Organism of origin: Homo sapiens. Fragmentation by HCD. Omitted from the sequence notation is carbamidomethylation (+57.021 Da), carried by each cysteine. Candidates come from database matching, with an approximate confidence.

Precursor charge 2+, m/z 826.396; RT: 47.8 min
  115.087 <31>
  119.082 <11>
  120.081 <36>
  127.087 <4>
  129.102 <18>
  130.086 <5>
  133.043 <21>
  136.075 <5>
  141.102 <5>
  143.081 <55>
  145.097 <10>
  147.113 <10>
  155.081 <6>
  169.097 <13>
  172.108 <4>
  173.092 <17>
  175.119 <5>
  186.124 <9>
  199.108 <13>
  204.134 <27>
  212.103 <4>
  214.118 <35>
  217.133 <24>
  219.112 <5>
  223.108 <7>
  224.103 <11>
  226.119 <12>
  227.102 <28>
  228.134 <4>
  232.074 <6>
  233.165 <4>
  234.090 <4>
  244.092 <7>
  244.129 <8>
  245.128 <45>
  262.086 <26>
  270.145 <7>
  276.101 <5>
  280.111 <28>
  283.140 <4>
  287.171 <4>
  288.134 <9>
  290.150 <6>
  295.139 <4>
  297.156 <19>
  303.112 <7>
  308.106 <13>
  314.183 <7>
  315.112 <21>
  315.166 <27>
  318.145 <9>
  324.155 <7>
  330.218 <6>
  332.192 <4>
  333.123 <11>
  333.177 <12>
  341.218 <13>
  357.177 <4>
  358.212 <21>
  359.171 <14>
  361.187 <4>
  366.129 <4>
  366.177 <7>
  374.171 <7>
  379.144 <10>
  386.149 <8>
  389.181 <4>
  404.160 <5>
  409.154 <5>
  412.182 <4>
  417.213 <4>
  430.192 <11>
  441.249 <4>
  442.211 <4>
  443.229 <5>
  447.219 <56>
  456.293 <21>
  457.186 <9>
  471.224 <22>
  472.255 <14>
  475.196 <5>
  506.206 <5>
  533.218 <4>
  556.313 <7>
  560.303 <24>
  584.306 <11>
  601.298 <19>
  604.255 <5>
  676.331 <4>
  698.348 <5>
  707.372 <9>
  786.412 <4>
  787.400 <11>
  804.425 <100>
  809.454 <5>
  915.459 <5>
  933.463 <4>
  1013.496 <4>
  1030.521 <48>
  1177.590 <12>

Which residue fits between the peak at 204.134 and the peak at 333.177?
The gap amounts to 129.043; the matching residue is glutamate (E) at residue mass 129.043.

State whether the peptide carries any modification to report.
No.

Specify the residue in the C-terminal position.
Residue: lysine (K).

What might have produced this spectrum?
AAATCFPEPFINEGK (prob. 99%)

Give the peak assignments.
115.087 -> a2; 120.081 -> imm F; 129.102 -> y1-H2O; 130.086 -> y1-NH3; 133.043 -> imm C(cam); 143.081 -> b2; 145.097 -> int(AT-CO); 147.113 -> y1; 155.081 -> int(AT-H2O); 173.092 -> int(AT); 186.124 -> a3; 199.108 -> int(PE-CO); 204.134 -> y2; 214.118 -> b3; 217.133 -> int(FP-CO); 226.119 -> int(AAT-H2O); 227.102 -> int(PE); 228.134 -> int(IN); 234.090 -> int(TC-CO); 244.092 -> int(NE); 244.129 -> int(AAT); 245.128 -> int(FP); 262.086 -> int(TC); 280.111 -> int(CF-CO); 287.171 -> a4; 297.156 -> b4-H2O; 308.106 -> int(CF); 315.112 -> int(ATC-H2O); 315.166 -> b4; 324.155 -> int(PEP); 333.123 -> int(ATC); 333.177 -> y3; 357.177 -> int(INE); 358.212 -> int(PFI); 374.171 -> int(FPE); 404.160 -> int(AATC); 409.154 -> int(TCF); 430.192 -> y4-NH3; 447.219 -> y4; 457.186 -> b5-H2O; 471.224 -> int(FPEP); 472.255 -> int(PFIN); 475.196 -> b5; 506.206 -> int(TCFP); 560.303 -> y5; 584.306 -> int(PEPFI); 601.298 -> int(PFINE); 604.255 -> b6-H2O; 698.348 -> int(PEPFIN); 707.372 -> y6; 786.412 -> y7-H2O; 787.400 -> y7-NH3; 804.425 -> y7; 915.459 -> y8-H2O; 933.463 -> y8; 1013.496 -> y9-NH3; 1030.521 -> y9; 1177.590 -> y10

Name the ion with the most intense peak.
The identity of the m/z 804.425 peak is y7: the last 7 residues (PFINEGK), charge 1+.

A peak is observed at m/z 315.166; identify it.
The m/z 315.166 peak is b4, meaning the first 4 residues (AAAT), charge 1+.

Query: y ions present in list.
y1, y2, y3, y4, y5, y6, y7, y8, y9 and y10.

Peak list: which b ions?
b2, b3, b4 and b5.